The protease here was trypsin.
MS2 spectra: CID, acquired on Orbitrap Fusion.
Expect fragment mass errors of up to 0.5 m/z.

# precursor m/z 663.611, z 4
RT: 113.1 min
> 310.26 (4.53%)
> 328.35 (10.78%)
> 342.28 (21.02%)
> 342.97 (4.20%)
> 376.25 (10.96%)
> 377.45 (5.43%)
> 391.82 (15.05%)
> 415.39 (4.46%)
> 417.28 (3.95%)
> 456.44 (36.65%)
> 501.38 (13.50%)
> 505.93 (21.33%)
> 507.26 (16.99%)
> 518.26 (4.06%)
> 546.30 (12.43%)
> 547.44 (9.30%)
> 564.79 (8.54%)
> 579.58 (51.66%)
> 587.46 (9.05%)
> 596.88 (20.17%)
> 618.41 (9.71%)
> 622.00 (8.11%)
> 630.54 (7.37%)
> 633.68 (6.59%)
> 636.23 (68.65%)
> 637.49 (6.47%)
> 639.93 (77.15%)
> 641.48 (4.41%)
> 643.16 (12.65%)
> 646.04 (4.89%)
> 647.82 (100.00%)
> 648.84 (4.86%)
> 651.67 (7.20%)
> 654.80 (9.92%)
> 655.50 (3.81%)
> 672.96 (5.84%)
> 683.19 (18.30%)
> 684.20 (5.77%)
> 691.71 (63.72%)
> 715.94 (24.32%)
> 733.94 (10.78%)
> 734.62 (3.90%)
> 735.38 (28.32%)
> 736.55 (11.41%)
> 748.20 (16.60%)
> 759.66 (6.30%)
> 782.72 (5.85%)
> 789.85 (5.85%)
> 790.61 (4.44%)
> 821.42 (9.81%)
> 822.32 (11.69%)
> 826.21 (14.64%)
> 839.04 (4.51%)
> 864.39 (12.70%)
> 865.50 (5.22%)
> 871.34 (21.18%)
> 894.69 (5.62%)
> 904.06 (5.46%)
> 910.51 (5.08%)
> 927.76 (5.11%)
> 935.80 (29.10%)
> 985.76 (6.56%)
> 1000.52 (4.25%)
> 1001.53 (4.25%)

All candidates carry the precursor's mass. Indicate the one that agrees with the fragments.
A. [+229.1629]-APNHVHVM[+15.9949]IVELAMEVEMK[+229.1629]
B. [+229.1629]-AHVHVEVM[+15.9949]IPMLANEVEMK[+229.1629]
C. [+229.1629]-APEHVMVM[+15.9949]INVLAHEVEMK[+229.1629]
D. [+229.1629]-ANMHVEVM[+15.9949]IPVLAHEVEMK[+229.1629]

The answer is D.

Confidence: 0.99
Peak identities:
376.25	y1
507.26	y2
636.23	y3
735.38	y4
864.39	y5
501.38	y6++
643.16	y9++
691.71	y10++
748.20	y11++
821.42	y12++
871.34	y13++
935.80	y14++
546.30	b3
342.28	b4++
391.82	b5++
456.44	b6++
505.93	b7++
579.58	b8++
733.94	b11++
826.21	b13++
596.88	b14+++
639.93	b15+++
715.94	b17+++
518.26	a3
736.55	y4 isotope
865.50	y5 isotope